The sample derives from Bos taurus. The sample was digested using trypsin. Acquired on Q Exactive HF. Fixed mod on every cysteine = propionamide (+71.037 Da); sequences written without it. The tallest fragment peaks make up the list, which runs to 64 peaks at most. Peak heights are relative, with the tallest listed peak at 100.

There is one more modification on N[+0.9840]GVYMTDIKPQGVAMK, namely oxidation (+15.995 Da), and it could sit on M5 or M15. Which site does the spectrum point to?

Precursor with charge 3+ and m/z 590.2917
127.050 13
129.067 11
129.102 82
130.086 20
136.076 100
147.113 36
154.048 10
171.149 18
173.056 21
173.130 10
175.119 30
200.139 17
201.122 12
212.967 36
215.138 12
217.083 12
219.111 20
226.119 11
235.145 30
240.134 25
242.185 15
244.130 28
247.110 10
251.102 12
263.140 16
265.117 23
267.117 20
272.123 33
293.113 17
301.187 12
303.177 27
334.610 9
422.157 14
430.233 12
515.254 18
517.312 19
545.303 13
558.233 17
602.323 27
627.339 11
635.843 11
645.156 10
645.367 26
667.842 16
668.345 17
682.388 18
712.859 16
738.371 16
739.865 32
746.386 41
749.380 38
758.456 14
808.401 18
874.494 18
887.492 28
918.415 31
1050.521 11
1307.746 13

When tested against y11++ at 602.323, y7 at 746.386 and y8 at 874.494, the placement at M15 holds and the placement at M5 does not. Site = M15; peptide = N[+0.9840]GVYMTDIKPQGVAM[+15.9949]K.

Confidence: 0.90
Competing matches: N[+0.9840]GVYMTDIKP[+15.9949]QGVAMK, probability 0.05
Explained peaks for the leading candidate:
- 147.113: y1
- 746.386: y7
- 874.494: y8
- 602.323: y11++
- 667.842: y12++
- 749.380: y13++
- 173.056: b2
- 272.123: b3
- 738.371: b14++
- 129.102: y1-H2O
- 130.086: y1-NH3
- 301.187: y3-CH4SO
- 682.388: y7-CH4SO
- 635.843: y12-CH4SO++
- 244.130: a3
- 136.076: immonium Y
- 668.345: y12++ M+1